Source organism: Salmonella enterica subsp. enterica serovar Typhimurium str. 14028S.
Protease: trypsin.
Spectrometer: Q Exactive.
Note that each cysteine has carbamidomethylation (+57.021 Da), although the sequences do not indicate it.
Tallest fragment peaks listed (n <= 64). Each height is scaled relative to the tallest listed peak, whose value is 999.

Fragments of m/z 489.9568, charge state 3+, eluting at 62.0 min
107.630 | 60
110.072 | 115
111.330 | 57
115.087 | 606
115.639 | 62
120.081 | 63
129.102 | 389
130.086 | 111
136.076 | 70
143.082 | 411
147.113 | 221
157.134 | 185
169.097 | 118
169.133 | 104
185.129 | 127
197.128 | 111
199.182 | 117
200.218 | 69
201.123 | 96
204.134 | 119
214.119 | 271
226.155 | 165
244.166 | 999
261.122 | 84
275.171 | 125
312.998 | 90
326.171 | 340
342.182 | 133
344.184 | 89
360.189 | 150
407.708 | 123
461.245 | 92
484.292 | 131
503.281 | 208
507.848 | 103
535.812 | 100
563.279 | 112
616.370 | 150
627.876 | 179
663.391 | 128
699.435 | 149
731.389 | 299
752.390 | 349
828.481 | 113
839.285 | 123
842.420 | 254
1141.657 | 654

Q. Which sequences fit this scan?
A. AAALANKELQTIPK
Probability: 99%
Alternative assignments: none

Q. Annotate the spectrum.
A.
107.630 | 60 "n/a"
110.072 | 115 "n/a"
111.330 | 57 "n/a"
115.087 | 606 "a2"
115.639 | 62 "n/a"
120.081 | 63 "n/a"
129.102 | 389 "y1-H2O"
130.086 | 111 "y1-NH3"
136.076 | 70 "n/a"
143.082 | 411 "b2"
147.113 | 221 "y1"
157.134 | 185 "int. AL-CO"
169.097 | 118 "n/a"
169.133 | 104 "n/a"
185.129 | 127 "int. AL"
197.128 | 111 "n/a"
199.182 | 117 "n/a"
200.218 | 69 "n/a"
201.123 | 96 "n/a"
204.134 | 119 "n/a"
214.119 | 271 "b3"
226.155 | 165 "y2-H2O"
244.166 | 999 "y2"
261.122 | 84 "n/a"
275.171 | 125 "n/a"
312.998 | 90 "n/a"
326.171 | 340 "n/a"
342.182 | 133 "n/a"
344.184 | 89 "n/a"
360.189 | 150 "n/a"
407.708 | 123 "n/a"
461.245 | 92 "n/a"
484.292 | 131 "n/a"
503.281 | 208 "n/a"
507.848 | 103 "n/a"
535.812 | 100 "y9++"
563.279 | 112 "n/a"
616.370 | 150 "n/a"
627.876 | 179 "y11++"
663.391 | 128 "y12++"
699.435 | 149 "y6"
731.389 | 299 "n/a"
752.390 | 349 "b8-NH3"
828.481 | 113 "y7"
839.285 | 123 "n/a"
842.420 | 254 "n/a"
1141.657 | 654 "y10"

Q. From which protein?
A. Aspartate ammonia-lyase (aspA, A0A0F6BAI8, Salmonella typhimurium), residues 57 to 70; number of other genes with the same peptide: 2.

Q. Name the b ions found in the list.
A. b2 and b3.

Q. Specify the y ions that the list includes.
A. y1, y2, y6, y7, y9, y10, y11 and y12.

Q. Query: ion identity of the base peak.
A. m/z 244.166, ion y2, the last 2 residues (PK), charge 1+.